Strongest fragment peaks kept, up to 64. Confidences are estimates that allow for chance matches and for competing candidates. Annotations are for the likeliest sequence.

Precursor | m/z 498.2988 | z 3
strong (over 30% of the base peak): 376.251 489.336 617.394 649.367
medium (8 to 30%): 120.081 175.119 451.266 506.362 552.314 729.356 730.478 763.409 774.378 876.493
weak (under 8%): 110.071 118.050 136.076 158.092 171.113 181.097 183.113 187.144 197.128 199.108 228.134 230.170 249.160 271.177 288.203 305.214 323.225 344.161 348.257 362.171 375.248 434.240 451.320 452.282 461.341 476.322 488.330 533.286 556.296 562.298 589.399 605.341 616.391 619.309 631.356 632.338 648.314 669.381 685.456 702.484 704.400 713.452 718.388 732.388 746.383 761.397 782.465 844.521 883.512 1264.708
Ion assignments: immonium Y (136.08), y1-NH3+ (158.09), PT-CO internal (171.11), y1+ (175.12), PT-H2O internal (181.10), PT internal (199.11), LN internal (228.13), y2-NH3+ (271.18), y2+ (288.20), intact tag (305.21), PTY-H2O internal (344.16), a1+ (348.26), PTY internal (362.17), b1+ (376.25), y3-NH3+ (434.24), y3+ (451.27), a2+ (461.34), b2+ (489.34), y4+ (552.31), a3+ (589.40), b3+ (617.39), y5-H2O+ (631.36), y5-NH3+ (632.34), y5+ (649.37), a4+ (702.48), b4-NH3+ (713.45), b4+ (730.48), y6-NH3+ (746.38), y6+ (763.41), b5+ (844.52), y7+ (876.49)
Top hit: [+304.2071]-AIQLNPTYIR
Assignment confidence: 0.99
Mods: a TMTpro tag on the N-terminus; Theoretical neutral mass: 1491.8734 Da; Precursor error: +0.8 ppm; Bond coverage: 9 of 9; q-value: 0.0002; Organism: Rattus norvegicus; Observed mass: 1491.875 Da; Residues whose order the peaks leave open: none

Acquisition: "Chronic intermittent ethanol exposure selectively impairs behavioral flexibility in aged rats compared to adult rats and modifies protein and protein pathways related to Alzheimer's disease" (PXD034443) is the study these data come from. Sample origin: Rattus norvegicus. Sample details: material: hippocampus; time: young adult (8 weeks old at start); tmt mix: ethanol gavage and water gavage rats; fraction: 12. The proteins had been digested by trypsin. Spectra from Q Exactive HF.